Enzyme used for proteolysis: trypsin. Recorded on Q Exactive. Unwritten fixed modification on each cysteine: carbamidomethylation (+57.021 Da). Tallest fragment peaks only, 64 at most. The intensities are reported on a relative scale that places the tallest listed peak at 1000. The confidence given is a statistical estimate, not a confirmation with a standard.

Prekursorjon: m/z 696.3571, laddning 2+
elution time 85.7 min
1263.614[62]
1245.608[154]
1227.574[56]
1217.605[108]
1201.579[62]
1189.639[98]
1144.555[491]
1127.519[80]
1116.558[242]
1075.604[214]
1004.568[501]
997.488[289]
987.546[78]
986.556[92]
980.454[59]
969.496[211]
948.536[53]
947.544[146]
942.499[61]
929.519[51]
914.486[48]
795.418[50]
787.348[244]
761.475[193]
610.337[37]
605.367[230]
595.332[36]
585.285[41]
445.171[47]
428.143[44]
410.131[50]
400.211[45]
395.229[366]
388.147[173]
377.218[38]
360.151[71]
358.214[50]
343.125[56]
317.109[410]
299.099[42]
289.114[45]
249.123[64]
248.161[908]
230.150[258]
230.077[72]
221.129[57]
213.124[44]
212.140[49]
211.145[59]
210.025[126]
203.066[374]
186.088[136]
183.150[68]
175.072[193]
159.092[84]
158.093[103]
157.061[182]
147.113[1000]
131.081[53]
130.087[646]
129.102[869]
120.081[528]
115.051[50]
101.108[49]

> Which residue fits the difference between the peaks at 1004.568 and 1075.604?
It works out to 71.036, which fits alanine (A) (residue mass 71.037).

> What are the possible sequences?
{"SDNAGWRPIFTK": "99%"}

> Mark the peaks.
147.113 y1+
248.161 y2+
395.229 y3+
605.367 y5+
761.475 y6+
947.544 y7+
1004.568 y8+
1075.604 y9+
1189.639 y10+
595.332 y10++
203.066 b2+
317.109 b3+
388.147 b4+
445.171 b5+
787.348 b7+
997.488 b9+
1144.555 b10+
1245.608 b11+
129.102 y1-H2O+
130.087 y1-NH3+
230.150 y2-H2O+
377.218 y3-H2O+
986.556 y8-H2O+
987.546 y8-NH3+
299.099 b3-H2O+
428.143 b5-NH3+
980.454 b9-NH3+
1127.519 b10-NH3+
175.072 a2+
289.114 a3+
360.151 a4+
969.496 a9+
1116.558 a10+
1217.605 a11+
158.093 internal NA-CO
183.150 internal PI-CO
186.088 internal NA
211.145 internal PI
221.129 internal FT-CO
230.077 internal DN
249.123 internal FT
358.214 internal PIF
400.211 internal GWR
101.108 immonium K
120.081 immonium F
159.092 immonium W

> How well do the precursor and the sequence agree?
The computed m/z is 696.3570; the error is therefore +0.2 ppm.

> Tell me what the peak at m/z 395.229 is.
You are looking at y3+ at m/z 395.229, which corresponds to the last 3 residues (FTK), charge 1+.

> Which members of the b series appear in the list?
b2, b3, b4, b5, b7, b9, b10 and b11.